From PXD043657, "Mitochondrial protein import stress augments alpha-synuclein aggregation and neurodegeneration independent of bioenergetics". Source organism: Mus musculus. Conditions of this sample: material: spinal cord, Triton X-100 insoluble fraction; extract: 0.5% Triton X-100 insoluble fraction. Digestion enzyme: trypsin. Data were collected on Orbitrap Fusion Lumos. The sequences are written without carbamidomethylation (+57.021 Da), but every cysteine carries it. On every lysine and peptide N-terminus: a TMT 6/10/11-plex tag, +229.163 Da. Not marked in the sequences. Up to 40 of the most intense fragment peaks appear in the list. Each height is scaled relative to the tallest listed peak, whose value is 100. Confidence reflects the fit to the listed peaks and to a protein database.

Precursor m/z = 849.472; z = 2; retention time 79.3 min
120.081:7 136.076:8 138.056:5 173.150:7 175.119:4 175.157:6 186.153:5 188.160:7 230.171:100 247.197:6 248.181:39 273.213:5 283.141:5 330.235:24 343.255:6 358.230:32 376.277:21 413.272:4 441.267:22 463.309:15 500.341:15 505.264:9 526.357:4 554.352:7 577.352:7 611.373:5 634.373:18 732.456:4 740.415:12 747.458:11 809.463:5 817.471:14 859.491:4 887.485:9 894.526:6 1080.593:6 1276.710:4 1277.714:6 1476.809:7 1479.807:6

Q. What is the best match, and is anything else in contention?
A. {"QM(+15.99)IGEFLGNSK": "99%"}

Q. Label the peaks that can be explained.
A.
376.277 → y1
463.309 → y2
577.352 → y3
634.373 → y4
747.458 → y5
894.526 → y6
1080.593 → y8
358.230 → b1
505.264 → b2
1276.710 → y10-CH4SO
441.267 → b2-CH4SO
554.352 → b3-CH4SO
611.373 → b4-CH4SO
740.415 → b5-CH4SO
887.485 → b6-CH4SO
330.235 → a1
817.471 → precursor-CH4SO²⁺
120.081 → immonium F
230.171 → tag ion
1277.714 → y10-CH4SO 13C

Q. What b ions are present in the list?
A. b1 and b2.